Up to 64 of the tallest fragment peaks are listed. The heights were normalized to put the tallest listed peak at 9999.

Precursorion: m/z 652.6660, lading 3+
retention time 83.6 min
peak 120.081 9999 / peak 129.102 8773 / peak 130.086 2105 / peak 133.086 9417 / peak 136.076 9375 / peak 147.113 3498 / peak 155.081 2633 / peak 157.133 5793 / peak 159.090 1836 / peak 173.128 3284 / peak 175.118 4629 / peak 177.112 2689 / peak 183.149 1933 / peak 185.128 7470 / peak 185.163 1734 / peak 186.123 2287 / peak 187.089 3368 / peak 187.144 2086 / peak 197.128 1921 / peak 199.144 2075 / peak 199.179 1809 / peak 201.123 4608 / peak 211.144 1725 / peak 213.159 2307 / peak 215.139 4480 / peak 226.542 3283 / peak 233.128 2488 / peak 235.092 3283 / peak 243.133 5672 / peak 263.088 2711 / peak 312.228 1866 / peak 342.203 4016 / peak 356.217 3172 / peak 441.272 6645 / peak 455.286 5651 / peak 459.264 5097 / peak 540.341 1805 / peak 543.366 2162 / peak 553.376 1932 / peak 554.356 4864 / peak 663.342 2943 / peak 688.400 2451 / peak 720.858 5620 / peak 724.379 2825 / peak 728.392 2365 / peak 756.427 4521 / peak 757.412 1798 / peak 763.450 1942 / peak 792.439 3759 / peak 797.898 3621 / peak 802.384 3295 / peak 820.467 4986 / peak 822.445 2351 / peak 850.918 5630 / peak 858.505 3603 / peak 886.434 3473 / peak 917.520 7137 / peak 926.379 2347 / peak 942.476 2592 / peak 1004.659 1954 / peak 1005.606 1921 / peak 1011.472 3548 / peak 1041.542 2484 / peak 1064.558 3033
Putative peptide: ALAPYDGESIPGGYAIALR + a sodium ion in place of a proton (+21.982 Da) (site open)
Posterior probability: 90%
Neutral mass: 1954.976 Da
Assignments: immonium Y at 136.08, a_2+ at 157.13, y_1+ at 175.12, b_2+ at 185.13, y_9++ at 459.26, y_5+ at 543.37, y_13++ at 663.34, y_14++ at 720.86, y_7+ at 763.45, y_15++ at 802.38, y_8+ at 820.47, y_16++ at 850.92, y_17++ at 886.43, y_9+ at 917.52, b_9+ at 926.38

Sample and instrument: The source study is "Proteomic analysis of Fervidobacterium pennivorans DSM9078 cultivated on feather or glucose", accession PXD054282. The sample was prepared from Fervidobacterium pennivorans DSM 9078. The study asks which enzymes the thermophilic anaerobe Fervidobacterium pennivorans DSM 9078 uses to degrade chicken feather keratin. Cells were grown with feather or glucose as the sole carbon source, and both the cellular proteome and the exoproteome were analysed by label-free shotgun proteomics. Recorded for this sample: strain: DSM 9078; genome: CP003260. Cleavage enzyme: trypsin. The experiment used Orbitrap Exploris 480 as its mass spectrometer.